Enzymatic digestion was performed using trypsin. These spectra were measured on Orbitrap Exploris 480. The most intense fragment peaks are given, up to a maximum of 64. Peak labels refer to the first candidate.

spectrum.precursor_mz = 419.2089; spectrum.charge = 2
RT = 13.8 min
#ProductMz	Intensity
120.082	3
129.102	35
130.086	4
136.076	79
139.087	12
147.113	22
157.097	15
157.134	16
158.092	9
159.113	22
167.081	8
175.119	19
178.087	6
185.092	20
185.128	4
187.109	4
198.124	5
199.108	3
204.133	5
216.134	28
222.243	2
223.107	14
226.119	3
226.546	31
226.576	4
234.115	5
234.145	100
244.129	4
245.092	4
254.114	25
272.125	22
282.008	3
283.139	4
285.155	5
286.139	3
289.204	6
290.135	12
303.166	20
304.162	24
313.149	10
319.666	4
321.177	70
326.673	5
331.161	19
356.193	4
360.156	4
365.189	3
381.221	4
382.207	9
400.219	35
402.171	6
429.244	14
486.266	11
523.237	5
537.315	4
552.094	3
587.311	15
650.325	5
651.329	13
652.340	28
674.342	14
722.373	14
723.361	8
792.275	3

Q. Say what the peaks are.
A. 147.113: y1 | 204.133: y2 | 429.244: y5 | 486.266: y6 | 587.311: y7 | 674.342: y8 | 129.102: y1-H2O | 130.086: y1-NH3 | 187.109: y2-NH3 | 285.155: y7-H2O²⁺ | 223.107: a2 | 226.119: internal PGA | 283.139: internal GPGA | 313.149: internal TGPG | 136.076: Imm-Y

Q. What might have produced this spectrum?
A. YSTGPGAGK, probability 99%

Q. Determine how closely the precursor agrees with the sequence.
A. The calculated m/z is 419.2087, so the error is +0.5 ppm.

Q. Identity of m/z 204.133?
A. Ion y2 is the peak at m/z 204.133: the last 2 residues (GK), charge 1+.

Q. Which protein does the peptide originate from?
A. DUF4382 domain-containing protein (Ferpe_0803, H9UBM6), residues 87 to 95.

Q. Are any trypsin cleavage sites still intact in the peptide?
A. No.